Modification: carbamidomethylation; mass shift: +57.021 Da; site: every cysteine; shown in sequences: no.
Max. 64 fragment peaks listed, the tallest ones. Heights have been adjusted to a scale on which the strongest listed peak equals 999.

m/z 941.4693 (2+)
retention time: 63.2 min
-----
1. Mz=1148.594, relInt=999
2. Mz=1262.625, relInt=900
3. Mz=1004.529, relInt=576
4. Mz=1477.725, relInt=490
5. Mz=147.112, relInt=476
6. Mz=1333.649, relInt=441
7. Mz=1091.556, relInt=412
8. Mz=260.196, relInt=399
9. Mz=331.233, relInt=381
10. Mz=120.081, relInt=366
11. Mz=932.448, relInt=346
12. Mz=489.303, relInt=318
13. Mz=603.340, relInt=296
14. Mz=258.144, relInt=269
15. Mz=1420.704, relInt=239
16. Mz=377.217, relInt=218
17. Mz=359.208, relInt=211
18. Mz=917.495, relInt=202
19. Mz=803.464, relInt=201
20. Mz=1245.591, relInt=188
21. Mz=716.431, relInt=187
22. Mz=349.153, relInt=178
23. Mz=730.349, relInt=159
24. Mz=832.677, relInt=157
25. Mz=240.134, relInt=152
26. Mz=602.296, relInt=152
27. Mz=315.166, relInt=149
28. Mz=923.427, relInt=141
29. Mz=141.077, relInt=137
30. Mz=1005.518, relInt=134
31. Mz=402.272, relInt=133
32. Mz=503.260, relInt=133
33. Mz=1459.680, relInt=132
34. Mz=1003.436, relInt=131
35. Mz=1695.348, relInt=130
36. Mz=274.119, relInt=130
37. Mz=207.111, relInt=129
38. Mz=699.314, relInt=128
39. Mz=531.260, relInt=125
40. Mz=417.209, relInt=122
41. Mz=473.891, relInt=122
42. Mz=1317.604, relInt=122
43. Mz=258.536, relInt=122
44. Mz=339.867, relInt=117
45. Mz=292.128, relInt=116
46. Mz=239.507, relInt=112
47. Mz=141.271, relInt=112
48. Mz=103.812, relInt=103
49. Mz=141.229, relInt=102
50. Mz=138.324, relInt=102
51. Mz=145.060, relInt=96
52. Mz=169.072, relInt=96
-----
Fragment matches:
y1: 147.112
y2: 260.196
y3: 331.233
y4: 402.272
y5: 489.303
y6: 603.340
y7: 716.431
y8: 803.464
y9: 917.495
y10: 1004.529
y11: 1091.556
y12: 1148.594
y13: 1262.625
y14: 1333.649
y15: 1420.704
y16: 1477.725
b3: 258.144
y13-NH3: 1245.591
y16-H2O^2: 730.349
b3-H2O: 240.134
b6-H2O: 531.260
b7-H2O: 602.296
precursor-H2O^2: 932.448
GS internal: 145.060
GSF-H2O internal: 274.119
GSF internal: 292.128
NSL internal: 315.166
imm(F): 120.081
Peptide call: LGSFGSANGSSNSLNSAAIK
P(correct): 99%
Other possibilities: n/a
Monoisotopic mass: 1880.9228 Da
Precursor error: +0.7 ppm
Intensity explained: 74%
Cleavages seen: 17 of 19
Order taken from the database: L1-S3

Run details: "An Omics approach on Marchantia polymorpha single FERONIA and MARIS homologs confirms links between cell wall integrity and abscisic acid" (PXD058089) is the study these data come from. The sample analysed here came from Marchantia polymorpha. Experimental condition: run type: fraction series; material: thallus with rhizoids; pooled conditions: Tak-1, Tak-2, Mpfer-1, Mpmri-1; extract: strong cation exchange fractionation; fraction: SCX fraction 6. Protease used: trypsin. Fragmentation by HCD; spectra measured on Q Exactive Plus.